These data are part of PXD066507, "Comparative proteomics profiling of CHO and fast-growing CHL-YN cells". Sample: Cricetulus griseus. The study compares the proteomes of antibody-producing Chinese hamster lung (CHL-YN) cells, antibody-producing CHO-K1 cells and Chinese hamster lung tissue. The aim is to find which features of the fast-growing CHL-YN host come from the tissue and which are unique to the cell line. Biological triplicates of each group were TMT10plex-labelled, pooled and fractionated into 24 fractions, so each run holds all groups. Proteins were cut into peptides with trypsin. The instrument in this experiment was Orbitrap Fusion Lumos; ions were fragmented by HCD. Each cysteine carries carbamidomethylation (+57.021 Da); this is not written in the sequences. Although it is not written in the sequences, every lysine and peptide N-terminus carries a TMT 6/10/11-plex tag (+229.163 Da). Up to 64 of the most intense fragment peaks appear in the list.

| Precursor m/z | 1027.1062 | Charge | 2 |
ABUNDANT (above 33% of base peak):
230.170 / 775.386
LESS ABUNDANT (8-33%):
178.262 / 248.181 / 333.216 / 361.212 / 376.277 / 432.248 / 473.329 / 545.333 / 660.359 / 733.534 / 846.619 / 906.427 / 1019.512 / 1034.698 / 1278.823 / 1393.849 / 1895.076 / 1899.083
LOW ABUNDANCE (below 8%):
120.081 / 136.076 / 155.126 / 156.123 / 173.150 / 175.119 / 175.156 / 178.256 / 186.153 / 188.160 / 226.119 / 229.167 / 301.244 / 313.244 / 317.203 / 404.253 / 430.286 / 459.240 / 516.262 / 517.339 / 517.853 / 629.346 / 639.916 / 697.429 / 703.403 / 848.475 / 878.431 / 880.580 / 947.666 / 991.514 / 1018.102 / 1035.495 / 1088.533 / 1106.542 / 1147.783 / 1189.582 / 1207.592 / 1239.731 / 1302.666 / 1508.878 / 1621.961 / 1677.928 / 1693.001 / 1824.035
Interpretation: MALDDMISTLKK (near certain, 99%)
Modifications: only the fixed ones | Chemical formula: C82[13C]12H164N17[15N]3O25S2 | Theoretical neutral mass: 2052.1932 Da | Precursor mass error: +2.3 ppm | Matched intensity: 72% | Protein's organism: Cricetulus griseus | Observed mass: 2052.198 Da
Peak assignments: whole tag (230.17); a1 (333.22); b1 (361.21); y1 (376.28); a2 (404.25); b2 (432.25); a3 (517.34); b3 (545.33); y7 2+ (639.92); b4 (660.36); y8 2+ (697.43); y2 (733.53); b5 (775.39); y3 (846.62); a6 (878.43); b6 (906.43); y4 (947.67); a7 (991.51); prec-H2O 2+ (1018.10); b7 (1019.51); y5 (1034.70); b8-H2O (1088.53); b8 (1106.54); y6 (1147.78); b9-H2O (1189.58); b9 (1207.59); y7 (1278.82); b10-H2O (1302.67); y8 (1393.85); y9 (1508.88); y10 (1621.96); b11 (1677.93); y11 (1693.00)